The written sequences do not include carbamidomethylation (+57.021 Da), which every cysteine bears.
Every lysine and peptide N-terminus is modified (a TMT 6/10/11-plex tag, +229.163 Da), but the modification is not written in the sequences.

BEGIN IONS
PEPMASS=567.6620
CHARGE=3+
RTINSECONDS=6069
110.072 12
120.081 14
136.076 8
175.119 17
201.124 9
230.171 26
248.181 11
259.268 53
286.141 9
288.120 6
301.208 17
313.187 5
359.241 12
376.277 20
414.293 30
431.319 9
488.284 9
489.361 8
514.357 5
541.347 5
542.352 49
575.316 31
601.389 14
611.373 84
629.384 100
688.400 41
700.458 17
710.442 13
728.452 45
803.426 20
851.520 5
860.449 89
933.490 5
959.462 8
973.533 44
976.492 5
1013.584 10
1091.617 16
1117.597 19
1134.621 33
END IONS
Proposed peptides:
#1 ALQSVIGDLSEAIR, almost certain
PTMs: only the fixed ones
Formula: C71[13C]4H130N19[15N]O24
Calculated monoisotopic mass: 1699.9671 Da
Mass error: -1.7 ppm
Bonds covered: 12 of 13
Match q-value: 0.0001
Source protein: Putative UDP-glucose 6-dehydrogenase YtcA (ytcA, O34862)
Protein's organism: Bacillus subtilis
Residues whose order the peaks leave open: A12-I13
Fragment assignments: 175.119: y1, 201.124: int. LS, 230.171: intact tag, 286.141: int. IGD, 288.120: int. SEA, 301.208: b1, 359.241: y3, 414.293: b2, 488.284: y4, 514.357: a3, 542.352: b3, 575.316: y5, 601.389: a4, 611.373: b4-H2O, 629.384: b4, 688.400: y6, 700.458: a5, 710.442: b5-H2O, 728.452: b5, 803.426: y7, 860.449: y8, 973.533: y9, 1013.584: b8

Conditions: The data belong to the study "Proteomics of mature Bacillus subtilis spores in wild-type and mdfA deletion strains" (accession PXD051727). Source species: Bacillus subtilis PY79. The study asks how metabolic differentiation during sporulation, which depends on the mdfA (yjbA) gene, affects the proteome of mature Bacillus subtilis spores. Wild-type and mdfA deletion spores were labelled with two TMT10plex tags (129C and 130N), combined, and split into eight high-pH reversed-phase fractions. Sample details: strain: PY79; material: mature spores; extract: high pH reversed-phase peptide fraction; fraction: 5. The peptides come from proteins digested with trypsin. Instrument for these spectra: Orbitrap Fusion.